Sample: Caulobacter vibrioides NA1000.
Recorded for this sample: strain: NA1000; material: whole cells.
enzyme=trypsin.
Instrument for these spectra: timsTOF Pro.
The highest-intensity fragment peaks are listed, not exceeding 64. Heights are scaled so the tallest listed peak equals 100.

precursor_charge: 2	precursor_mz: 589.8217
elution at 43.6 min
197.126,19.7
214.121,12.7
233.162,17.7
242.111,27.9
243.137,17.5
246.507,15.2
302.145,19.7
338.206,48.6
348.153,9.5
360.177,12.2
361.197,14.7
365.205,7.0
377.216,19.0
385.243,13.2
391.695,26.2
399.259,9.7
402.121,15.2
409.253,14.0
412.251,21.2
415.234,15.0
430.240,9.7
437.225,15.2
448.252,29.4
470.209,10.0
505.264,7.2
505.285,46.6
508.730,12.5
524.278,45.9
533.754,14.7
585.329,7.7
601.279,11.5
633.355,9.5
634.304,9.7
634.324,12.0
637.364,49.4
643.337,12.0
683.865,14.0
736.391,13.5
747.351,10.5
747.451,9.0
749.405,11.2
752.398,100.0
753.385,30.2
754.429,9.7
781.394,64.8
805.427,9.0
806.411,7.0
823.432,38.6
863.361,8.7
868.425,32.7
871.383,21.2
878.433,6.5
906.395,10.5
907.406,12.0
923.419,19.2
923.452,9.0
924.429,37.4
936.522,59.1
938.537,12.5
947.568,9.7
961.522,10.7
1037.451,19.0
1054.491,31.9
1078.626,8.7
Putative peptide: ELLADLFTTR
Confidence: 99%
Formula: C53H87N13O17
Mass error: -4.6 ppm
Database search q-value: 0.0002
Protein match: Polysaccharide biosynthesis protein (CCNA_02361, A0A0H3C9M2)
Position in protein: 213-222
Taxon: Caulobacter vibrioides
Peak assignments: y6 752.398, y8 936.522, y5 637.364, b3-H2O 338.206, y4 524.278, y7 823.432, y3 377.216, b2 243.137, b4-H2O 409.253, y7-H2O 805.427, y7-NH3 806.411